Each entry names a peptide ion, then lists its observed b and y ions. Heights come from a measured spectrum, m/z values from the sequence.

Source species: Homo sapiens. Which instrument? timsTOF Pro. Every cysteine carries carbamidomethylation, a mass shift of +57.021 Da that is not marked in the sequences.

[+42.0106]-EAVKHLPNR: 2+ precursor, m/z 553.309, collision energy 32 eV
386.21 43 y3
470.26 64 b4
499.30 75 y4
607.32 39 b5
636.36 100 y5
720.40 32 b6
934.56 24 y8

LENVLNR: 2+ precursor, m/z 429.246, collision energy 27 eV
357.18 61 b3
402.25 47 y3
501.31 70 y4
615.36 100 y5
744.40 74 y6

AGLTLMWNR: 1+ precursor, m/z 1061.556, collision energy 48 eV
456.28 17 b5
475.24 58 y3
606.28 77 y4
719.37 53 y5
773.40 100 b7

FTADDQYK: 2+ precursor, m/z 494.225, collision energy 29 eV
438.23 48 y3
553.26 36 y4
668.29 46 y5
739.33 44 y6
840.37 100 y7

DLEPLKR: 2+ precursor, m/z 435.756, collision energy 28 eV
303.21 30 y2
416.30 40 y3
455.21 20 b4
513.35 94 y4
642.39 100 y5
755.48 5 y6

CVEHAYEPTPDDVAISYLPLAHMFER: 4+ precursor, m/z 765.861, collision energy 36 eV
260.11 61 b2
445.18 52 b7++
451.23 33 y3
500.76 61 y8++
526.21 81 b4
557.30 37 y9++
582.27 93 y4
597.24 34 b5
638.83 37 y10++
682.34 42 y11++
719.33 63 y5
738.89 65 y12++
757.32 36 b13++
760.31 69 b6
774.41 44 y13++
790.37 11 y6
889.35 100 b7
892.89 49 b16++
987.49 44 y17++
1000.50 59 y8
1038.02 43 y18++
1087.45 30 b9
1113.59 31 y9
1363.68 58 y11
1414.56 27 b12

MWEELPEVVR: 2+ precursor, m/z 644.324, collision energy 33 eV
318.13 25 b2
373.26 23 y3
447.17 45 b3
576.21 14 b4
599.35 59 y5
689.30 23 b5
712.44 30 y6
841.48 44 y7
970.52 100 y8
1156.60 23 y9

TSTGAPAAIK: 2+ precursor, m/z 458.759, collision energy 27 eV
260.20 11 y2
331.23 14 y3
402.27 11 y4
418.19 5 b5
499.32 100 y5
570.36 30 y6
586.28 8 b7
627.38 90 y7
657.32 11 b8
728.43 88 y8
815.46 27 y9

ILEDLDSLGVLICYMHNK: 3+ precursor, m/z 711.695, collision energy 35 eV
398.21 100 y3
692.32 60 y5
717.87 92 y12++
786.39 43 b7
852.35 73 y6
889.43 48 y15++
899.47 47 b8
953.96 61 y16++
965.43 28 y7
1055.56 65 b10
1078.52 45 y8
1234.61 29 y10

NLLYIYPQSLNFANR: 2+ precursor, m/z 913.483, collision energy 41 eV
228.13 43 b2
341.22 60 b3
504.28 100 b4
617.37 53 b5
734.39 28 y6
780.43 40 b6
821.43 31 y7
949.48 28 y8
1046.54 38 y9
1209.60 43 y10
1322.69 31 y11
1485.75 33 y12

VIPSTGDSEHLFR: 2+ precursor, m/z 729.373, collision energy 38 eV
435.27 44 y3
498.29 48 b5
572.33 6 y4
701.37 32 y5
788.40 39 y6
886.42 45 b9
903.43 25 y7
960.45 72 y8
1061.50 46 y9
1136.56 14 b11
1148.53 22 y10
1245.59 100 y11

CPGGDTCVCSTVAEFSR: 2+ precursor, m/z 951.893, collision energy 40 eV
262.15 22 y2
315.11 32 b3
372.13 38 b4
409.22 100 y3
487.16 38 b5
538.26 65 y4
588.21 21 b6
609.30 80 y5
708.37 62 y6
748.24 54 b7
809.42 32 y7
847.31 74 b8
896.45 40 y8
1007.34 19 b9
1056.48 74 y9
1094.37 34 b10
1155.55 19 y10
1195.42 18 b11
1294.49 17 b12
1315.58 29 y11
1416.62 28 y12
1494.57 19 b14
1588.67 20 y14

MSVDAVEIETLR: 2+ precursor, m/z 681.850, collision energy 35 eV
318.15 51 b3
433.18 44 b4
504.21 44 b5
518.29 39 y4
631.38 65 y5
760.42 95 y6
859.49 100 y7
930.53 47 y8
1045.55 25 y9
1144.62 57 y10

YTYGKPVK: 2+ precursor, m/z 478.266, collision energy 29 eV
265.12 47 b2
343.23 100 y3
471.33 15 y4
528.35 21 y5
691.41 58 y6
710.35 37 b6
792.46 46 y7
809.42 40 b7